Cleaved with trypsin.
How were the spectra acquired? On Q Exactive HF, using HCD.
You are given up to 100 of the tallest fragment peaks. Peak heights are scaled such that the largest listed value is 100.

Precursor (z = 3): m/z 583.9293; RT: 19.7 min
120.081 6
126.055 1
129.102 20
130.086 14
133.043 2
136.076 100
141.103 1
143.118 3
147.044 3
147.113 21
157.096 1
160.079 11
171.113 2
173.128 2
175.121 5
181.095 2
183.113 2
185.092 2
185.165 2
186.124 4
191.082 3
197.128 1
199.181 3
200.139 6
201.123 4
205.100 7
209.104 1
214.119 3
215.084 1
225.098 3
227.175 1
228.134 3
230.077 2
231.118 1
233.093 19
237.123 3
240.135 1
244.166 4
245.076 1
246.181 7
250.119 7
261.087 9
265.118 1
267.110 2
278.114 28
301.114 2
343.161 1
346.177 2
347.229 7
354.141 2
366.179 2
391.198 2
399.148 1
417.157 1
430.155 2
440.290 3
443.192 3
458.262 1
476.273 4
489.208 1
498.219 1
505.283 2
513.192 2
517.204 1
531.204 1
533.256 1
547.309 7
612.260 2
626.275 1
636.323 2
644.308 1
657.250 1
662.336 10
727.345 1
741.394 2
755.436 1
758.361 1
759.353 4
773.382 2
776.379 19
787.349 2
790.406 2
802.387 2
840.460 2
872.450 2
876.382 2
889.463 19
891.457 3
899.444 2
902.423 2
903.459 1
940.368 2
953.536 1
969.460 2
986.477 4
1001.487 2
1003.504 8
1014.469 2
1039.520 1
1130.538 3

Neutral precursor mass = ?
The value is 1748.766 Da, the product of (m/z − 1.00728) and 3.

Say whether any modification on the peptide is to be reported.
Yes, as follows: carbamidomethylation on C11.

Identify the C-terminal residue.
Lysine (K)

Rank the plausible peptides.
{"MTYSHEVEHMC[+57.0215]VVK": "99%"}

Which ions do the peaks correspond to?
y1-H2O	129.102
y1-NH3	130.086
immonium C(cam)	133.043
immonium Y	136.076
y1	147.113
y3++	173.128
a2	205.100
b2-H2O	215.084
b2	233.093
y2	246.181
int. SHE	354.141
int. HEV	366.179
b8++	489.208
y4	505.283
int. YSHE	517.204
y5	636.323
y12++	759.353
y6	773.382
y7	902.423
y8	1001.487
y9	1130.538

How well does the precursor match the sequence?
Using the theoretical m/z of 583.9301, one obtains an error of -1.3 ppm.

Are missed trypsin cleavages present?
None were missed.

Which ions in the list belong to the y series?
y1, y2, y3, y4, y5, y6, y7, y8, y9 and y12.